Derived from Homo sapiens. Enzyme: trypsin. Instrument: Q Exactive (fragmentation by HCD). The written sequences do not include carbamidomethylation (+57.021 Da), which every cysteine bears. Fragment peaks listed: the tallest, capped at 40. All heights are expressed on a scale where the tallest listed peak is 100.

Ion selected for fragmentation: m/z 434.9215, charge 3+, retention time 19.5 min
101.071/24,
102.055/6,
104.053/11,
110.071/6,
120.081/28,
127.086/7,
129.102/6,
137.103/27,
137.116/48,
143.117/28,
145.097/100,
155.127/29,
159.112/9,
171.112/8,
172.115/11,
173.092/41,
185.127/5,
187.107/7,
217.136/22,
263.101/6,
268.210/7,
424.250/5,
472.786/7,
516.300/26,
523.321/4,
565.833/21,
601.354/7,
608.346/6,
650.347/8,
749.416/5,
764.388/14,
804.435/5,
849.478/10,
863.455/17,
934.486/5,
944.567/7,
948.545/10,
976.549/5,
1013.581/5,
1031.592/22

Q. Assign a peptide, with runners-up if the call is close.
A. TAVSGIR[Label:13C(6)15N(4)]PENLK[Label:13C(6)15N(2)]
ID confidence: 99%

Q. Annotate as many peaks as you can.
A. 102.06 (imm. E), 137.12 (y1-H2O), 143.12 (internal AV-CO), 145.10 (a2), 155.13 (y1), 159.11 (internal VS-CO), 171.11 (internal AV), 173.09 (b2), 187.11 (internal VS), 268.21 (y2), 424.25 (internal SGIR[Label:13C(6)15N(4)]), 472.79 (y8++), 516.30 (y9++), 565.83 (y10++), 601.35 (y11++), 608.35 (y5), 944.57 (y8), 1013.58 (y9-H2O), 1031.59 (y9)

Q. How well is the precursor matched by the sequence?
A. Theoretical m/z = 434.9213, thus error = +0.3 ppm.

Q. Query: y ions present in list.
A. y1, y2, y5, y8, y9, y10 and y11.